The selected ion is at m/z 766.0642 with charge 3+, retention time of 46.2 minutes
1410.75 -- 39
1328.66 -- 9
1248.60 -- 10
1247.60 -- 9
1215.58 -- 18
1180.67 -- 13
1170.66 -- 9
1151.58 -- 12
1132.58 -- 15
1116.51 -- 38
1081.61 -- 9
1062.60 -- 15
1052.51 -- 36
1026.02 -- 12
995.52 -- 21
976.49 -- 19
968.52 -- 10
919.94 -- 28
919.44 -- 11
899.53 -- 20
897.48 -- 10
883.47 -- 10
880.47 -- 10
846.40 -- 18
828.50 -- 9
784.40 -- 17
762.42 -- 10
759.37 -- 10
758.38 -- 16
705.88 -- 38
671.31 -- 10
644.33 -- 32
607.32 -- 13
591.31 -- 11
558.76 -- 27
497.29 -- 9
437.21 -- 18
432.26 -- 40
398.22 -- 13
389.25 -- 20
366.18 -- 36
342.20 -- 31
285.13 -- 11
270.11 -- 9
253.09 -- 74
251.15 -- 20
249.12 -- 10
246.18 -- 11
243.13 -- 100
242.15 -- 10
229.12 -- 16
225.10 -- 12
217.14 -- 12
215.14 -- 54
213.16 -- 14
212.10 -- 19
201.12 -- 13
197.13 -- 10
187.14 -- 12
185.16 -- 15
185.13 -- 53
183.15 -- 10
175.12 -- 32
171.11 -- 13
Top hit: ALLDTAVFHIVPNM(ox)NPDGSIR
Match probability: 0.90
Modifications: oxidation on M14
Calculated monoisotopic mass: 2295.1682 Da
Backbone bonds with an ion: 8 of 20
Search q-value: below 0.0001
Source protein: Zinc carboxypeptidase (VSAL_II0079, B6EQ65)
Organism: Aliivibrio salmonicida
Annotated peaks: b(2) = 185.13, y(4) = 432.26, y(10) = 1116.51, y(10)-64 = 1052.51, y(6) = 644.33, y(1) = 175.12, int. LLD = 342.20, y(10)^2+ = 558.76, y(11) = 1215.58, y(7) = 758.38, b(11) = 1180.67, int. FHI = 398.22, y(11)-64 = 1151.58, b(9) = 968.52, int. PDG = 270.11, b(10) = 1081.61, int. VFHI = 497.29, y(12) = 1328.66

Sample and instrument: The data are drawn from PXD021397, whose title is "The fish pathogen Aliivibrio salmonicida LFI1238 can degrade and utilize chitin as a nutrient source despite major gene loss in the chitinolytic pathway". Organism(s): Aliivibrio salmonicida LFI1238. Sample details: strain: LFI1238; medium: minimal medium with 1% beta-chitin as sole carbon source; time: mid-exponential phase. Cleaved with trypsin. The instrument in this experiment was Q Exactive; ions were fragmented by HCD.